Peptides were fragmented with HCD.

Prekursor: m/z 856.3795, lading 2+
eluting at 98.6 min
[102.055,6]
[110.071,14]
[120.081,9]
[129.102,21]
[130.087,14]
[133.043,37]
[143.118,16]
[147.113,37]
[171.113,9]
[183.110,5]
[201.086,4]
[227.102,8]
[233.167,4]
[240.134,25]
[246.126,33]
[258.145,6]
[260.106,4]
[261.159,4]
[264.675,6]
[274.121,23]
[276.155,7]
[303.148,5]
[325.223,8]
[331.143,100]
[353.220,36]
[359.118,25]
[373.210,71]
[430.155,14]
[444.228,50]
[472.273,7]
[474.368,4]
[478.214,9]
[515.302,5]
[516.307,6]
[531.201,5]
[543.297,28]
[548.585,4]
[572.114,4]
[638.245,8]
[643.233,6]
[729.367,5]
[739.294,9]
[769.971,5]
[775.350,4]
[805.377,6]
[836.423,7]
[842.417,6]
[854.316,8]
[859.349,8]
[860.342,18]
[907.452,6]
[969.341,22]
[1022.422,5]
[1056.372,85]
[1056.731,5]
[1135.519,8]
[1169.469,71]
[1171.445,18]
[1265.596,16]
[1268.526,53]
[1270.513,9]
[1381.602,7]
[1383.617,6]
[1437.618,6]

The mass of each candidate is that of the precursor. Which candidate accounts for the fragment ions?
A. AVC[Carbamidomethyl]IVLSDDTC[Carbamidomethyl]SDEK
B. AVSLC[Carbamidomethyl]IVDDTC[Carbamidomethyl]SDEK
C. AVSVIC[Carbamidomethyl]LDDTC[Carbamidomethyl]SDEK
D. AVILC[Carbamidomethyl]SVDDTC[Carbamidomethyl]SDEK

Option A, AVC[Carbamidomethyl]IVLSDDTC[Carbamidomethyl]SDEK. How many b and y ions match? 15 for A, 9 for B, 9 for C and 8 for D.

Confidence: 99%
Peak assignments: 102.055 = immonium E; 129.102 = y1-H2O; 130.087 = y1-NH3; 133.043 = immonium C(cam); 143.118 = a2; 147.113 = y1; 171.113 = b2; 246.126 = int. C[Carbamidomethyl]I-CO; 258.145 = y2-H2O; 260.106 = int. VC[Carbamidomethyl]; 274.121 = int. C[Carbamidomethyl]I; 276.155 = y2; 303.148 = a3; 331.143 = b3; 444.228 = b4; 478.214 = y4; 515.302 = a5; 543.297 = b5; 638.245 = y5; 739.294 = y6; 854.316 = y7; 969.341 = y8; 1056.372 = y9; 1169.469 = y10; 1268.526 = y11; 1381.602 = y12